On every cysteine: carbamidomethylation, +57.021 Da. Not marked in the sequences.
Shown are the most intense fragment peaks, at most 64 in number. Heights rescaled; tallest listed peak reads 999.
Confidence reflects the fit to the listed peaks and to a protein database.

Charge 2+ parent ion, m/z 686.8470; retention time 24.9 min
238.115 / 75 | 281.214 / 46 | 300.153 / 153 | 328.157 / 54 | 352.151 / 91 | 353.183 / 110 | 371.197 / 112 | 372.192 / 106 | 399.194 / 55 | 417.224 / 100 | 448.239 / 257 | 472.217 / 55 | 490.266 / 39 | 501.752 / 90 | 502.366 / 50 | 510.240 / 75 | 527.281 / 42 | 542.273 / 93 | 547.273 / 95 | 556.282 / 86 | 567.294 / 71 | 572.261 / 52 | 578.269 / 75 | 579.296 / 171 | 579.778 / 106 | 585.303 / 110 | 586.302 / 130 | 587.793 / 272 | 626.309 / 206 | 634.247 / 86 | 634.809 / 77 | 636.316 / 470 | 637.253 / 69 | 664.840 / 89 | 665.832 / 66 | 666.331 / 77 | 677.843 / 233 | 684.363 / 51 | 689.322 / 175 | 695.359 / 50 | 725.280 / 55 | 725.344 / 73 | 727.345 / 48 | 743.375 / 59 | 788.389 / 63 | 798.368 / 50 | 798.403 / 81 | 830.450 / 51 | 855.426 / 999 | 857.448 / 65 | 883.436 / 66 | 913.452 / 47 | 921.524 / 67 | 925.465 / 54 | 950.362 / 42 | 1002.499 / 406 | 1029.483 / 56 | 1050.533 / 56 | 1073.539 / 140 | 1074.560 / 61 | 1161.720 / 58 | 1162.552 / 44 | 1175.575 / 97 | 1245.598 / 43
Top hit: TPTAFGNVHSVDK
Confidence: near certain, 99%
Modifications: none
Calculated mass: 1371.6783 Da
Mass error: +0.9 ppm
Cleavages seen: 10 of 12
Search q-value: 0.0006
Organism: Flavobacterium johnsoniae
Neutral mass: 1371.679 Da
Termini: one end was not made by the enzyme
Peak identities:
b3: 300.153
b4-18: 353.183
b4: 371.197
y4: 448.239
y9^2: 501.752
b11-18^2: 547.273
b11^2: 556.282
y5-18: 567.294
y5: 585.303
y11^2: 587.793
y12^2: 636.316
p-18^2: 677.843
y6: 684.363
b7: 689.322
b8: 788.389
y7: 798.403
y8: 855.426
b9: 925.465
y9: 1002.499
y10: 1073.539

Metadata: This one is from Flavobacterium johnsoniae. Sample conditions: medium: CYE medium. The digest was prepared with trypsin. Instrument of acquisition: timsTOF Pro.